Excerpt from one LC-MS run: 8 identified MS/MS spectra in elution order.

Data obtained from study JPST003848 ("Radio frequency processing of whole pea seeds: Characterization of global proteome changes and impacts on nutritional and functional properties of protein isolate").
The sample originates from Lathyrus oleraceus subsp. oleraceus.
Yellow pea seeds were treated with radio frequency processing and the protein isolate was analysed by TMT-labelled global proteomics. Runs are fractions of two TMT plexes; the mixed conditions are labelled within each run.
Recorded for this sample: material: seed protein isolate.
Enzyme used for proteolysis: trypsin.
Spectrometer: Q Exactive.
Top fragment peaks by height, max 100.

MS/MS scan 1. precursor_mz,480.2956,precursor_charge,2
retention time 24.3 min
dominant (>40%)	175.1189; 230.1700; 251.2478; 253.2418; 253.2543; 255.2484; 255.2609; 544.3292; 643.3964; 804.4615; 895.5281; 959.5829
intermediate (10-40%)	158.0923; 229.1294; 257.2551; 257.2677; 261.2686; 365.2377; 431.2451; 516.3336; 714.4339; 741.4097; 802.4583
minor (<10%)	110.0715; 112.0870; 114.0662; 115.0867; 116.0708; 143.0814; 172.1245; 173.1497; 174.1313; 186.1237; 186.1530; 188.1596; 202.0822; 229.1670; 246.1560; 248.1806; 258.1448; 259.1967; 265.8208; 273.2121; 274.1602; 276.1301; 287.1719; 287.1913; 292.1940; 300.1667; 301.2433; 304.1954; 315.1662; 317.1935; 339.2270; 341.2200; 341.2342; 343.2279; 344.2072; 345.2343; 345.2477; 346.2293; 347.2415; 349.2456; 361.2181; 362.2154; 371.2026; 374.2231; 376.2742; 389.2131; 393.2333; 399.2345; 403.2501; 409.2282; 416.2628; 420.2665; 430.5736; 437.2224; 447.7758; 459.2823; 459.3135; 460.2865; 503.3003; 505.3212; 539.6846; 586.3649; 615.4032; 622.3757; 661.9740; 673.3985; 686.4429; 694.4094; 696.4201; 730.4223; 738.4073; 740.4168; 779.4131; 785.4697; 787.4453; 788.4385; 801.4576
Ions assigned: 959.5829 (precursor), 544.3292 (b4), 230.1700 (cleaved tag), 175.1189 (y1), 643.3964 (b5), 431.2451 (b3), 516.3336 (a4), 714.4339 (b6), 158.0923 (y1-NH3), 229.1294 (y2-NH3), 615.4032 (a5), 341.2200 (GIVA internal), 300.1667 (y3-NH3), 673.3985 (y7), 112.0870 (immonium R-NH3), 416.2628 (y4), 586.3649 (y6), 287.1913 (b1), 317.1935 (y3), 696.4201 (b6-H2O), 399.2345 (y4-NH3), 346.2293 (a2), 374.2231 (b2), 785.4697 (b7), 258.1448 (SGI internal), 246.1560 (y2), 686.4429 (a6), 403.2501 (a3), 259.1967 (a1)
Plausible peptides:
1. [TMT6plex]-GSGIVAAR: high
Mods: a TMT 6/10/11-plex tag on the N-terminus

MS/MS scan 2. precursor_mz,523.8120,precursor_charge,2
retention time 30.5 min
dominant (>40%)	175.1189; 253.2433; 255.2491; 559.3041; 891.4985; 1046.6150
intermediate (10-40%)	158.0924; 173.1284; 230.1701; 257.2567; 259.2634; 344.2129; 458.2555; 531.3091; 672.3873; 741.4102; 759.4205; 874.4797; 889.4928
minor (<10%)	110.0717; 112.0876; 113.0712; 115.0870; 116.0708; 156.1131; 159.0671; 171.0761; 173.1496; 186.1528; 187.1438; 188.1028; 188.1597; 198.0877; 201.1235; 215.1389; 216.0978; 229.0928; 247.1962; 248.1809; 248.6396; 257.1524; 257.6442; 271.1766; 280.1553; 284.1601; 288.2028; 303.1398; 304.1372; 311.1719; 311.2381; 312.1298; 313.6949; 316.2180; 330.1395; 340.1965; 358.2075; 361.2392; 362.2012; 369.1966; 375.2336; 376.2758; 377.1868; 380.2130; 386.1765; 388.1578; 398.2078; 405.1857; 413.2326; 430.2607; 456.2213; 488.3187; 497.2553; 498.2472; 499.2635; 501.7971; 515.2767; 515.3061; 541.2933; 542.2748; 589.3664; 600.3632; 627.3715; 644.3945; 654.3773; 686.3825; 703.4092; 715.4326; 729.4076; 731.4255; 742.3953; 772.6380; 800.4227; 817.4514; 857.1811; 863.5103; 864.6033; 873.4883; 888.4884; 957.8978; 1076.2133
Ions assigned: 1046.6150 (precursor), 559.3041 (b3), 175.1189 (y1), 458.2555 (b2), 230.1701 (cleaved tag), 759.4205 (b5), 531.3091 (a3), 672.3873 (b4), 344.2129 (b1), 158.0924 (y1-NH3), 741.4102 (b5-H2O), 541.2933 (b3-H2O), 644.3945 (a4), 703.4092 (y6), 271.1766 (y2-NH3), 375.2336 (y3), 112.0876 (immonium R-NH3), 589.3664 (y5), 488.3187 (y4), 358.2075 (y3-NH3), 288.2028 (y2), 430.2607 (a2), 316.2180 (a1), 731.4255 (a5), 542.2748 (b3-NH3), 686.3825 (y6-NH3), 742.3953 (b5-NH3), 654.3773 (b4-H2O)
Plausible peptides:
1. [TMT6plex]-NNTISLR: high
Mods: a TMT 6/10/11-plex tag on the N-terminus

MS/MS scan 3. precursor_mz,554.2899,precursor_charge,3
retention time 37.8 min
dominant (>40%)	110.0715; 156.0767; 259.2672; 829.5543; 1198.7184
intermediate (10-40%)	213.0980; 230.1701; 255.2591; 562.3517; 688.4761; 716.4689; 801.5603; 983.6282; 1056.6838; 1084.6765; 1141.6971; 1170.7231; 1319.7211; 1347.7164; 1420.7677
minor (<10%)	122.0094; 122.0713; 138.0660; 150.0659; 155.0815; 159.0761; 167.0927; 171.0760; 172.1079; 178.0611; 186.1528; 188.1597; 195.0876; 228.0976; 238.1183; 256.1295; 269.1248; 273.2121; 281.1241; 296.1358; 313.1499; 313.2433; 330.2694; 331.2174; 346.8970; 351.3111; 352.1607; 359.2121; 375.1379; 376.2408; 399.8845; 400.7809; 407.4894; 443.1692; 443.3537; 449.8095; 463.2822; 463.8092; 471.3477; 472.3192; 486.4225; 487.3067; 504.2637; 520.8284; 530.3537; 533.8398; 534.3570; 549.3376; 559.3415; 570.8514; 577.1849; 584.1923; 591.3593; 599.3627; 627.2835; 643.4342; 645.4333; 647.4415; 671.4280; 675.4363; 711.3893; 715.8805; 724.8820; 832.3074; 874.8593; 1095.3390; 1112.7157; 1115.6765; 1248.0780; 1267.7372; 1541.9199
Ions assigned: 156.0767 (y1), 110.0715 (immonium H), 1198.7184 (b8), 829.5543 (b3), 801.5603 (a3), 1319.7211 (a9), 716.4689 (b2), 230.1701 (cleaved tag), 1141.6971 (b7), 213.0980 (y2), 688.4761 (a2), 983.6282 (b5), 1084.6765 (b6), 1347.7164 (b9), 1170.7231 (a8), 1056.6838 (a6), 562.3517 (b7-H2O(2+)), 195.0876 (y2-H2O), 359.2121 (b1), 331.2174 (a1), 832.3074 (y9), 577.1849 (y6), 471.3477 (K[+229.1629]L internal), 715.8805 (b10-H2O(2+)), 256.1295 (PGT internal), 155.0815 (PG internal), 724.8820 (b10(2+)), 159.0761 (GT internal), 533.8398 (b6-H2O(2+)), 463.8092 (b4(2+)), 238.1183 (PGT-H2O internal), 313.1499 (PGTG internal), 443.3537 (K[+229.1629]L-CO internal), 296.1358 (y3-H2O), 138.0660 (y1-H2O)
Plausible peptides:
1. [+229.1629]-EK[+229.1629]LPGTGGC[+45.9877]TGH: fairly high

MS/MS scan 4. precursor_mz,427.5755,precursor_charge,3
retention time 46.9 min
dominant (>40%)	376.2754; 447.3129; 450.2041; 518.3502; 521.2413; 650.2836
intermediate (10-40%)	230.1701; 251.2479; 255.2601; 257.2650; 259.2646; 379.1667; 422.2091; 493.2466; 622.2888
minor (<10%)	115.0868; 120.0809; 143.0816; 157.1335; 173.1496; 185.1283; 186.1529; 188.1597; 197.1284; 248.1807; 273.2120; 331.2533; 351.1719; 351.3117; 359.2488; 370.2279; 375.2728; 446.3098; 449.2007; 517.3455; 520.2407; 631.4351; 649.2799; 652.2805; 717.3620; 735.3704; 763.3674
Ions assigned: 650.2836 (b4), 521.2413 (b3), 447.3129 (y2), 450.2041 (b2), 376.2754 (y1), 518.3502 (y3), 622.2888 (a4), 230.1701 (cleaved tag), 379.1667 (b1), 422.2091 (a2), 493.2466 (a3), 763.3674 (b5), 115.0868 (AA-CO internal), 351.1719 (a1), 735.3704 (a5), 631.4351 (y4), 157.1335 (IA-CO internal), 143.0816 (AA internal), 359.2488 (y1-NH3), 185.1283 (IA internal)
Plausible peptides:
1. [+229.1629]-C[+45.9877]AAEIAAK[+229.1629]: fairly high

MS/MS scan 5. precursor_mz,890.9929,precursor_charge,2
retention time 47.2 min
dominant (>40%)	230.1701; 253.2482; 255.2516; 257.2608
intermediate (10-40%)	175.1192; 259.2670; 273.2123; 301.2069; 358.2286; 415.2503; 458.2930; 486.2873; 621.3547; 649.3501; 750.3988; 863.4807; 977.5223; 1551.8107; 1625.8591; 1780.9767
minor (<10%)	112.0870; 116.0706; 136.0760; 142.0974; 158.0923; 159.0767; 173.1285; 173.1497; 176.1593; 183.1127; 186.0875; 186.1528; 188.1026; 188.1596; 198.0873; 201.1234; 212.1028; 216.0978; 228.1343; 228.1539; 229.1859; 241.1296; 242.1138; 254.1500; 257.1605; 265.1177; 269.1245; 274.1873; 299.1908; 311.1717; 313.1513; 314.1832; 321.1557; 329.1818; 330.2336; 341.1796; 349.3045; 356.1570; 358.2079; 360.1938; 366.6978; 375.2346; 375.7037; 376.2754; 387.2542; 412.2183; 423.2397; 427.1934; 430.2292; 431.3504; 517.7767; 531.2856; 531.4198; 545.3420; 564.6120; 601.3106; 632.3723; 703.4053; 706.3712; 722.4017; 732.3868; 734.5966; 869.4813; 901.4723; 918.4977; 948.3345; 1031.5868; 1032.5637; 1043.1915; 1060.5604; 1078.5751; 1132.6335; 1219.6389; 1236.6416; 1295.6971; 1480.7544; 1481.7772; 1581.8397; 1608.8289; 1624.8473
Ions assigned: 230.1701 (cleaved tag), 1780.9767 (precursor), 175.1192 (y1), 750.3988 (b6), 486.2873 (b4), 649.3501 (b5), 863.4807 (b7), 273.2123 (a1), 415.2503 (b3), 458.2930 (a4), 301.2069 (b1), 977.5223 (b8), 621.3547 (a5), 358.2286 (b2), 1132.6335 (y11), 1060.5604 (b9-H2O), 1078.5751 (b9), 732.3868 (b6-H2O), 136.0760 (immonium Y), 632.3723 (y6), 274.1873 (y2), 1295.6971 (y12), 257.1605 (y2-NH3), 158.0923 (y1-NH3), 387.2542 (a3), 1236.6416 (b11), 1031.5868 (y10), 703.4053 (y7), 918.4977 (y9), 545.3420 (y5), 358.2079 (y3-NH3), 329.1818 (TLN internal), 722.4017 (a6), 330.2336 (a2), 430.2292 (TLNT internal), 112.0870 (immonium R-NH3), 901.4723 (y9-NH3), 375.2346 (y3), 186.0875 (GGA internal), 311.1717 (TLN-H2O internal)
Plausible peptides:
1. [TMT6plex]-AGGAYTLNTASAVTVR: high
Mods: a TMT 6/10/11-plex tag on the N-terminus

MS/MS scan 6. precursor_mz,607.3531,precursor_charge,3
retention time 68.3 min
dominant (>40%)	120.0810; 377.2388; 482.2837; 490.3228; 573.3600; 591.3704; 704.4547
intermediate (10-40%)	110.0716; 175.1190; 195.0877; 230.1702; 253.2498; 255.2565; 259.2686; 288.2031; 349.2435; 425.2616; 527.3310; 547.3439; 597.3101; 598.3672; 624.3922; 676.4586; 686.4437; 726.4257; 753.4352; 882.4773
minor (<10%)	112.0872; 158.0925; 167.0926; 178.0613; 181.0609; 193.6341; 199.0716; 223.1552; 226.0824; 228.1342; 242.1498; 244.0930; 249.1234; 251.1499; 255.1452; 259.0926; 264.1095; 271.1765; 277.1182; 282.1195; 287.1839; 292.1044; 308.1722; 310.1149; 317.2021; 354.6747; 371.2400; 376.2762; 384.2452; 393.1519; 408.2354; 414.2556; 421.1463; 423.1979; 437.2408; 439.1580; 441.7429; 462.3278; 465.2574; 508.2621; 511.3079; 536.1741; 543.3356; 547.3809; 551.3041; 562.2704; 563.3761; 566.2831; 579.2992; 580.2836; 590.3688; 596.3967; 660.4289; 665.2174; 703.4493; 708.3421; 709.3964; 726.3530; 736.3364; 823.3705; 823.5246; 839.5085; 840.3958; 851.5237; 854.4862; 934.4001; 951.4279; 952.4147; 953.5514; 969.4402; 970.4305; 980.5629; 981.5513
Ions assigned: 175.1190 (y1), 230.1702 (cleaved tag), 882.4773 (b6), 753.4352 (b5), 598.3672 (y6), 624.3922 (b4), 527.3310 (y5), 726.4257 (y7), 255.1452 (y2-NH3), 839.5085 (y8), 317.2021 (b1), 981.5513 (b7), 511.3079 (b3), 158.0925 (y1-NH3), 854.4862 (a6), 371.2400 (y3), 596.3967 (a4), 112.0872 (immonium R-NH3), 953.5514 (a7), 709.3964 (y7-NH3), 414.2556 (b2)
Plausible peptides:
1. [TMT6plex]-SPPIEEVIQAGVVPR: fairly high
Mods: a TMT 6/10/11-plex tag on the N-terminus
Protein: Importin subunit alpha (KIW84_030624, A0A9D5AWG7)
Organism: Pisum sativum

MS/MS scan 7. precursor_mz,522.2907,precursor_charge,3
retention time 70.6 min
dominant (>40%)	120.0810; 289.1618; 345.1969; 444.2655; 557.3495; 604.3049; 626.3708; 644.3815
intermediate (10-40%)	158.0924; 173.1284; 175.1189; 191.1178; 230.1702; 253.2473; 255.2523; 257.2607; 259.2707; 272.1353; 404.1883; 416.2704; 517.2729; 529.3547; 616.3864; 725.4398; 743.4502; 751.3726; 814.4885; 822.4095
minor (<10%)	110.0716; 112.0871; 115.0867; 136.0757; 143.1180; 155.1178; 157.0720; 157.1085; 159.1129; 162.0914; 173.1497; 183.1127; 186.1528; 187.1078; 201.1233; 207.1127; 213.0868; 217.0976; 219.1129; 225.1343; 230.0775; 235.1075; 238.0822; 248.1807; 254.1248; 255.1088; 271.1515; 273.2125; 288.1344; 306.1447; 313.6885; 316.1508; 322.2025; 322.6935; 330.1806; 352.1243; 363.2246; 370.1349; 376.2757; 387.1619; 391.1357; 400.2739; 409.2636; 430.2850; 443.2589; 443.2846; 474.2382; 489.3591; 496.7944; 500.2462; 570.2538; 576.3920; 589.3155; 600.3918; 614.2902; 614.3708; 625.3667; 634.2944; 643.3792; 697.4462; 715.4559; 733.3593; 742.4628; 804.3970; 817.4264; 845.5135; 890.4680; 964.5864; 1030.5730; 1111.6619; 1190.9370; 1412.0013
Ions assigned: 626.3708 (b4-H2O), 644.3815 (b4), 289.1618 (y2), 120.0810 (immonium F), 444.2655 (b2), 557.3495 (b3), 345.1969 (b1), 604.3049 (y5), 272.1353 (y2-NH3), 751.3726 (y6), 416.2704 (a2), 743.4502 (b5), 175.1189 (y1), 725.4398 (b5-H2O), 173.1284 (LS-CO internal), 814.4885 (b6), 230.1702 (cleaved tag), 517.2729 (y4), 822.4095 (y7), 404.1883 (y3), 616.3864 (a4), 529.3547 (a3), 158.0924 (y1-NH3), 191.1178 (AF-CO internal), 715.4559 (a5), 207.1127 (FS-CO internal), 387.1619 (y3-NH3), 235.1075 (FS internal), 201.1233 (LS internal), 159.1129 (SV-CO internal), 306.1447 (AFS internal), 219.1129 (AF internal), 112.0871 (immonium R-NH3), 230.0775 (DN internal), 500.2462 (y4-NH3), 288.1344 (AFS-H2O internal), 187.1078 (SV internal), 183.1127 (LS-H2O internal), 316.1508 (SID internal), 733.3593 (y6-H2O), 217.0976 (FS-H2O internal), 271.1515 (y2-H2O), 804.3970 (y7-H2O), 157.1085 (y1-H2O), 1030.5730 (b8-H2O)
Plausible peptides:
1. [TMT6plex]-DVLSVAFSIDNR: high
Mods: a TMT 6/10/11-plex tag on the N-terminus
Protein: Guanine nucleotide-binding protein subunit beta (KIW84_070133, A0A9D4VEV3)
Organism: Pisum sativum

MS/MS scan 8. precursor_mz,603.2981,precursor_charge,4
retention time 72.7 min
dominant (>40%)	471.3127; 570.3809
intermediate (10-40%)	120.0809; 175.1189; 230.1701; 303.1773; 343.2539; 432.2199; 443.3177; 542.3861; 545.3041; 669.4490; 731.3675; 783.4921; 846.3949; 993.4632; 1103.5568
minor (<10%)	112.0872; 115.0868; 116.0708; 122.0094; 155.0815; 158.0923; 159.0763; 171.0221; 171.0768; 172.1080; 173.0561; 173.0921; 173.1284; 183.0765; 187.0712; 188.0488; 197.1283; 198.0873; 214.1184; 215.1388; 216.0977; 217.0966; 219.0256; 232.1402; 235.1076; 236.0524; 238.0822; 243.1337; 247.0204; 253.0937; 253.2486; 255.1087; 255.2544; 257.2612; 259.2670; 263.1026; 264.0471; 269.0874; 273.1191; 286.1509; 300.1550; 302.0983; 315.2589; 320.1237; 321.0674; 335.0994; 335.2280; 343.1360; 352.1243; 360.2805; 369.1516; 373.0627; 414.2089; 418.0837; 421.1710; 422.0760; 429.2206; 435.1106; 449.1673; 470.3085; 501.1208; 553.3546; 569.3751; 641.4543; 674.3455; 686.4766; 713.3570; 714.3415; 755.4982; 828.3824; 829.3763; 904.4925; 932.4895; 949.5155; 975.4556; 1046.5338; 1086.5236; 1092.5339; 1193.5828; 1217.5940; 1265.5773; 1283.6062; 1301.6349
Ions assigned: 471.3127 (b2), 570.3809 (b3), 731.3675 (y7), 669.4490 (b4), 120.0809 (immonium F), 303.1773 (y3), 545.3041 (y5), 343.2539 (b1), 993.4632 (y9), 783.4921 (b5), 432.2199 (y4), 542.3861 (a3), 846.3949 (y8), 175.1189 (y1), 230.1701 (cleaved tag), 443.3177 (a2), 1103.5568 (b8), 158.0923 (y1-NH3), 932.4895 (b6), 315.2589 (a1), 243.1337 (EL internal), 232.1402 (y2), 263.1026 (FD internal), 302.0983 (DGE internal), 286.1509 (y3-NH3), 187.0712 (GE internal), 264.0471 (NC[+45.9877] internal), 414.2089 (y4-H2O), 216.0977 (NT internal), 1046.5338 (b7), 320.1237 (FDG internal), 975.4556 (y9-H2O), 198.0873 (NT-H2O internal), 235.1076 (FD-CO internal), 674.3455 (y6), 215.1388 (EL-CO internal), 641.4543 (a4), 273.1191 (GNT internal), 255.1087 (GNT-H2O internal), 1086.5236 (b8-NH3), 173.0561 (DG internal), 1092.5339 (y10), 112.0872 (immonium R-NH3), 236.0524 (NC[+45.9877]-CO internal), 300.1550 (GEL internal), 214.1184 (VN internal), 435.1106 (NC[+45.9877]NG internal), 714.3415 (y7-NH3), 829.3763 (y8-NH3), 755.4982 (a5), 1217.5940 (b9), 449.1673 (FDGE internal), 159.0763 (GE-CO internal), 904.4925 (a6), 713.3570 (y7-H2O), 828.3824 (y8-H2O), 1193.5828 (y11), 553.3546 (b3-NH3), 321.0674 (C[+45.9877]NG internal)
Plausible peptides:
1. [+229.1629]-LQVVNC[+45.9877]NGNTVFDGELEAGR: fairly high